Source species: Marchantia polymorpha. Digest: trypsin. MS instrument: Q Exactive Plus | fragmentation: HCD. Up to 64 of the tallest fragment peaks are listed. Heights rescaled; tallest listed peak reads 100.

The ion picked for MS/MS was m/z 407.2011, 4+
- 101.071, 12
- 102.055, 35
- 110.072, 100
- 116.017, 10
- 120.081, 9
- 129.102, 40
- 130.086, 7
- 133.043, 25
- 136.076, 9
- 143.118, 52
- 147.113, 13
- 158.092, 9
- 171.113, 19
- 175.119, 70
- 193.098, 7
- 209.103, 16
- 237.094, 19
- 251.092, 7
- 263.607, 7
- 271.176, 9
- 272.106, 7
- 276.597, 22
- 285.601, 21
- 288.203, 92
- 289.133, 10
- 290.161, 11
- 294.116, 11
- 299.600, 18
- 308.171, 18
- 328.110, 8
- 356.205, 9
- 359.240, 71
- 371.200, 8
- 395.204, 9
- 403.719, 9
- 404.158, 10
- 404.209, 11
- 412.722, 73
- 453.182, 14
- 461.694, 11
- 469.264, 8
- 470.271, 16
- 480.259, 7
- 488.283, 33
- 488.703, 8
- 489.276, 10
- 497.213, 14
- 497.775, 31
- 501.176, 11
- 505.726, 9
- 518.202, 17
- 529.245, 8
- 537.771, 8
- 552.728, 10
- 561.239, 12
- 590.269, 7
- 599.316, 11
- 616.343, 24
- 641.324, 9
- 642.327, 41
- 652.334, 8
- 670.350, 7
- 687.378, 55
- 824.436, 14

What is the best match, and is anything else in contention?
C[Carbamidomethyl]KDNNGIHAQEALR
How sure: fairly confident

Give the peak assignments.
Q immonium at 101.071; E immonium at 102.055; H immonium at 110.072; a1 at 133.043; int. GI-CO at 143.118; y1-NH3 at 158.092; int. GI at 171.113; y1 at 175.119; int. HA at 209.103; b4-NH3^2 at 251.092; y2-NH3 at 271.176; b2-NH3 at 272.106; y2 at 288.203; b2 at 289.133; int. GIH at 308.171; y3 at 359.240; y7-H2O^2 at 403.719; b3 at 404.158; y7-NH3^2 at 404.209; y7^2 at 412.722; b8-NH3^2 at 461.694; y8^2 at 469.264; y4-H2O at 470.271; y4 at 488.283; b9-NH3^2 at 497.213; y9^2 at 497.775; b4-NH3 at 501.176; b9^2 at 505.726; b4 at 518.202; b10-NH3^2 at 561.239; y5-NH3 at 599.316; y5 at 616.343; y6-NH3 at 670.350; y6 at 687.378; y7 at 824.436